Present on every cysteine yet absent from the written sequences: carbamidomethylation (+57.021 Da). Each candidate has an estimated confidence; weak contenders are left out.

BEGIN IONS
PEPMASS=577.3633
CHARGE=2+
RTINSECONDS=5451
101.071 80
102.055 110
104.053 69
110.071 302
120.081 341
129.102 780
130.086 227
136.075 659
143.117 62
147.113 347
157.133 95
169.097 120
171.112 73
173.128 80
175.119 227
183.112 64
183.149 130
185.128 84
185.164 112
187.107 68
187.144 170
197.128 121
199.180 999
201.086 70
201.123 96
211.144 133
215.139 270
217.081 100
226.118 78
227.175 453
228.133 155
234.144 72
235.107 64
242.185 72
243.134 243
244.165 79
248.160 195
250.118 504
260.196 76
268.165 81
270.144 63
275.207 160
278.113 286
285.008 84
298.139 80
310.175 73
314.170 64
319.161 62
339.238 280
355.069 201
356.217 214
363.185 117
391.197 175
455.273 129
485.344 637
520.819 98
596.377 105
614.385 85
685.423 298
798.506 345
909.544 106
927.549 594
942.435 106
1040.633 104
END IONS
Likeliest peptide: LLELAEPLKK
Probability: 99%
PTMs: none; Chemical formula: C54H96N12O15; Calculated mass: 1152.7118 Da; Bonds covered: 8 of 9
Labelled peaks: imm. E 102.055 | y1-H2O 129.102 | y1-NH3 130.086 | y1 147.113 | a2 199.180 | b2 227.175 | y2 275.207 | AEP internal 298.139 | ELA internal 314.170 | PLK internal 339.238 | b3 356.217 | y8-H2O^2 455.273 | y4 485.344 | y9^2 520.819 | y5-H2O 596.377 | y5 614.385 | y6 685.423 | y7 798.506 | y8-H2O 909.544 | y8 927.549 | y9 1040.633

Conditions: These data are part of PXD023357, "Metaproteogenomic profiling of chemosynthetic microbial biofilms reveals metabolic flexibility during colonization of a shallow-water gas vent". Experimental condition: organism: microbial mat metagenome (Epsilon- and Gammaproteobacteria); material: filamentous microbial biofilm; setting: shallow-water marine gas vent, about 3 m depth; extract: total protein, Laemmli buffer and urea, in-gel trypsin digest; method: label-free nanoLC-MS/MS, C18, Q Exactive HF, data-dependent acquisition. Protease for the digest: trypsin.